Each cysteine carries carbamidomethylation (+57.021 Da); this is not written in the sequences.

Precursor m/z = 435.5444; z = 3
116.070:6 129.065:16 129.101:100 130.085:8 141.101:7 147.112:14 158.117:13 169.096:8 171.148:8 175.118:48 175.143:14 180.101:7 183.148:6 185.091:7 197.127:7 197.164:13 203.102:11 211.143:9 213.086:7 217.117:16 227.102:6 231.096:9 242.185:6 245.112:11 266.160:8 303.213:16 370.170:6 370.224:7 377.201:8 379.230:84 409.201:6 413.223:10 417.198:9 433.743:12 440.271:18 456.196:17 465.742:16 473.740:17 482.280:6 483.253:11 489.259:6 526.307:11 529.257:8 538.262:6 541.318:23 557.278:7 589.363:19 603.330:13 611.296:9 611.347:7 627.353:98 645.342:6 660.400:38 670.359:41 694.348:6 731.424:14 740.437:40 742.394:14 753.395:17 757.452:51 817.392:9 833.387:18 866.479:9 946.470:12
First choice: GATELM[Dioxidation]ETHKR, probability 90%
Theoretical neutral mass: 1303.6190 Da
Precursor mass error: -5.9 ppm
Explained intensity: 21%
Backbone bonds with an ion: 9 of 10
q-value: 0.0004
Protein match: Thioredoxin family protein (Fjoh_0571, A5FMG8)
Residues: 154-164
Observed mass: 1303.611 Da
Order not shown by the fragments: G1-A2
Marked peaks:
b2	129.065
y1	175.118
y2	303.213
y6++	417.198
y3	440.271
y7++	473.740
y8-H2O++	529.257
y8++	538.262
y4	541.318
y5	670.359
y6	833.387
y7	946.470

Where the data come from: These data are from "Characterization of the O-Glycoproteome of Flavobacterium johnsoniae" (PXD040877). Sample organism: Flavobacterium johnsoniae UW101. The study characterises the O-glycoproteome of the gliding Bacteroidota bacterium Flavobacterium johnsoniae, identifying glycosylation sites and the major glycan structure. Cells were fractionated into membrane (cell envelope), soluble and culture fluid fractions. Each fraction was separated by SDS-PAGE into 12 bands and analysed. The sample: strain: UW101; material: soluble fraction; extract: SDS-PAGE gel bands, trypsin digest. Enzyme used for proteolysis: trypsin. The spectra were recorded on Orbitrap Fusion Lumos.